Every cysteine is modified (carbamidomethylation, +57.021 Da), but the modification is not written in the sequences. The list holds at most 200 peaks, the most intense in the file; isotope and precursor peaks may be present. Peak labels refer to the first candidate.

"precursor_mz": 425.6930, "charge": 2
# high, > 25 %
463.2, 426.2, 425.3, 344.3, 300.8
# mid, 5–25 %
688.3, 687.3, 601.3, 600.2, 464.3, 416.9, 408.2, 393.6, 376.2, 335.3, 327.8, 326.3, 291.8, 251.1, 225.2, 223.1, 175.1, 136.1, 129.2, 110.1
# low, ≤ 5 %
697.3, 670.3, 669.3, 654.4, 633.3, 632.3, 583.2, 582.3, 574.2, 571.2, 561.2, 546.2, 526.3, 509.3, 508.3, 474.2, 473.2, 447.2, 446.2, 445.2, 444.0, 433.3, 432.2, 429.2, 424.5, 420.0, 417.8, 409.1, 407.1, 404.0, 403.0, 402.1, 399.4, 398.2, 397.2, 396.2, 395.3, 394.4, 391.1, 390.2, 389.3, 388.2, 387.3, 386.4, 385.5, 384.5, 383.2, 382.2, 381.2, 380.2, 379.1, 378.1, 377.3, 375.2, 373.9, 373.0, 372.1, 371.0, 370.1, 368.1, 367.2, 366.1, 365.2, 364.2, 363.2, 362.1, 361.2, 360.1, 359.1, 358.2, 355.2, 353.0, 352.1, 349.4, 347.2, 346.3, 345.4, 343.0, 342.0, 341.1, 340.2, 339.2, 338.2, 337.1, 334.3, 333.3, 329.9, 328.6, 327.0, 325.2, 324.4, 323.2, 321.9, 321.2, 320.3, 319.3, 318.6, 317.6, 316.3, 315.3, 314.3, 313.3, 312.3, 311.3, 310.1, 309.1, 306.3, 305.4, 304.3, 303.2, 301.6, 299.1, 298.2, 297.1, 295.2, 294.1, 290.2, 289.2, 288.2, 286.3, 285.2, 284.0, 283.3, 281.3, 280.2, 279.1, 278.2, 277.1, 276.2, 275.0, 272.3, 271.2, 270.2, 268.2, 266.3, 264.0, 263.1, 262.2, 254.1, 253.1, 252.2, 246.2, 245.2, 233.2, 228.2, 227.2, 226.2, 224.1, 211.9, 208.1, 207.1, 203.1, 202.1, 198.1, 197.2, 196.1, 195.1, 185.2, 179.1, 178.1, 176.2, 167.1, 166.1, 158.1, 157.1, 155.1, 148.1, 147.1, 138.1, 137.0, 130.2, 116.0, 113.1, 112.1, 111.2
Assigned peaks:
- y1 +R, 175.1
- y2 +S, 262.2
- y3 +N, 376.2
- y4 +S, 463.2
- y5 +H, 600.2
- y5++, 300.8
- y6 +S, 687.3
- y6++, 344.3
- b2 +YS, 251.1
- b3 +H, 388.2
- y4-H2O, 445.2
- y5-H2O, 582.3
- y6-H2O, 669.3
- y6-H2O++, 335.3
- b3-H2O, 370.1
- a2, 223.1
- precursor-H2O++, 416.9
- imm(H), 110.1
- y3 13C, 377.3
- y4 13C, 464.3
- y5 13C, 601.3
- y6 13C, 688.3
ID: YSHSNSR - confident
Calculated mass: 849.3729 Da
Error: -1.7 ppm
Explained intensity: 37%
Backbone bonds with an ion: 6 of 6
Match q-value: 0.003
Protein: Elongator complex protein 1 (Elp1, Q7TT37)
Observed mass: 849.371 Da
Residues the ladder does not order: none

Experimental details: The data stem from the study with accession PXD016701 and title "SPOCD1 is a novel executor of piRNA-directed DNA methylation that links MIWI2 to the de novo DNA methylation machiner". Sample origin: Mus musculus. Conditions of this sample: material: foetal testis; time: embryonic day 16.5; genotype: wild type; treatment: benzonase; extract: anti-HA immunoprecipitation. The peptides result from digestion with trypsin. Recorded with HCD fragmentation (instrument: Orbitrap Fusion Lumos). Low-resolution MS/MS; allow 0.5 m/z on fragment masses.